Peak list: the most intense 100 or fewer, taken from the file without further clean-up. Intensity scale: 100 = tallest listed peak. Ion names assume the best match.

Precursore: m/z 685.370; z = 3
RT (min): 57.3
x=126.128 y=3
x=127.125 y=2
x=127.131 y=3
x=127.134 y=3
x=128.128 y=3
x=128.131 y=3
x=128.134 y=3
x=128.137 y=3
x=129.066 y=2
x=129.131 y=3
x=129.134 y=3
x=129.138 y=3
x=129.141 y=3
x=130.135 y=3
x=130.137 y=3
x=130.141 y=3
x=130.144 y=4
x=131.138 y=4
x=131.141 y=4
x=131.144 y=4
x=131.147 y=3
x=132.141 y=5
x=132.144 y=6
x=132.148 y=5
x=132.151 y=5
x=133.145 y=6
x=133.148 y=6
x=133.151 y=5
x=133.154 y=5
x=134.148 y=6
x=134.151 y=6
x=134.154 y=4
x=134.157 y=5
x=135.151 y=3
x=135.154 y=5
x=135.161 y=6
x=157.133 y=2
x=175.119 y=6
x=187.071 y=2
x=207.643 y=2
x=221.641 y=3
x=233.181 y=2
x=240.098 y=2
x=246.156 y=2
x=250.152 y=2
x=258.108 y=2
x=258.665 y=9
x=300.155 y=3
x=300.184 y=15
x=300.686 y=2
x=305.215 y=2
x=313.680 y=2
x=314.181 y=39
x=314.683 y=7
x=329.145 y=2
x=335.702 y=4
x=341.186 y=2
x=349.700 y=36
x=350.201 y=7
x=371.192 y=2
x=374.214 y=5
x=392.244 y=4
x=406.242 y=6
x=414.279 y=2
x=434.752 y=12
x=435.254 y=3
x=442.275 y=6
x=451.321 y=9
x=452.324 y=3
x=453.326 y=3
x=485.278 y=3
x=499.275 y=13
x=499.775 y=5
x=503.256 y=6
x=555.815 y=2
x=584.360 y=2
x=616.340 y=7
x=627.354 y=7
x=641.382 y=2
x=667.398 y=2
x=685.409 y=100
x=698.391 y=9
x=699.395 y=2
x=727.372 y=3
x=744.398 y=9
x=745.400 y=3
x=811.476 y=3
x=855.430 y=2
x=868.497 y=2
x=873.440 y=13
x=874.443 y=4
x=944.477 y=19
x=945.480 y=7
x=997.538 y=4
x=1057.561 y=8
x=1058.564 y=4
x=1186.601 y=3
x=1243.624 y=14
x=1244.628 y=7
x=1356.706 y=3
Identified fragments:
175.12,y1
246.16,y2
374.21,y3
503.26,y4
616.34,y5
744.40,y6
873.44,y7
944.48,y8
1057.56,y9
1186.60,y10
1243.62,y11
1356.71,y12
442.28,b1
221.64,b1^2
250.15,b2^2
627.35,b3
314.18,b3^2
698.39,b4
349.70,b4^2
811.48,b5
406.24,b5^2
868.50,b6
434.75,b6^2
997.54,b7
499.28,b7^2
555.82,b8^2
727.37,y6-17
855.43,y7-18
341.19,b4-17^2
414.28,a1
187.07,internal GE
240.10,internal EQ-18
258.11,internal EQ
300.16,internal LGE
329.15,internal AEQ
371.19,internal EQL
305.22,intact tag
126.13,reporter ion
127.13,reporter ion
127.13,reporter ion
127.13,reporter ion
128.13,reporter ion
128.13,reporter ion
128.13,reporter ion
128.14,reporter ion
129.13,reporter ion
129.13,reporter ion
129.14,reporter ion
129.14,reporter ion
130.14,reporter ion
130.14,reporter ion
130.14,reporter ion
130.14,reporter ion
131.14,reporter ion
131.14,reporter ion
131.14,reporter ion
131.15,reporter ion
132.14,reporter ion
132.14,reporter ion
132.15,reporter ion
132.15,reporter ion
133.15,reporter ion
133.15,reporter ion
133.15,reporter ion
133.15,reporter ion
134.15,reporter ion
134.15,reporter ion
134.15,reporter ion
134.16,reporter ion
135.15,reporter ion
135.15,reporter ion
135.16,reporter ion
314.68,b3^2 iso1
350.20,b4^2 iso1
435.25,b6^2 iso1
499.78,b7^2 iso1
699.40,b4 iso1
745.40,y6 iso1
874.44,y7 iso1
945.48,y8 iso1
1058.56,y9 iso1
1244.63,y11 iso1
Match: (tmtpro)-HGQALGELAEQLEQAR
Estimated confidence: high
Modifications: a TMTpro tag on the N-terminus
Chemical formula: C81[13C]7H145N25[15N]2O29
Monoisotopic mass: 2053.0877 Da
Explained intensity: 73%
Bond coverage: 15 of 15
Protein match: Myosin-14 (MYH14, Q7Z406)
Protein's organism: Homo sapiens
Order not fixed by the main ion series: none

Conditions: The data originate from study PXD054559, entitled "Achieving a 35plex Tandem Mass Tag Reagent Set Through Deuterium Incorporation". This one is from Homo sapiens. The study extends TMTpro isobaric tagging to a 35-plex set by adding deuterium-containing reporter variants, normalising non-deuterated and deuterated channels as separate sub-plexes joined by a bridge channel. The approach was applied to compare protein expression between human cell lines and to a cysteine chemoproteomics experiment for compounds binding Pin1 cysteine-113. Experimental condition: material: cells. Digestion enzyme: trypsin. Fragmentation by HCD.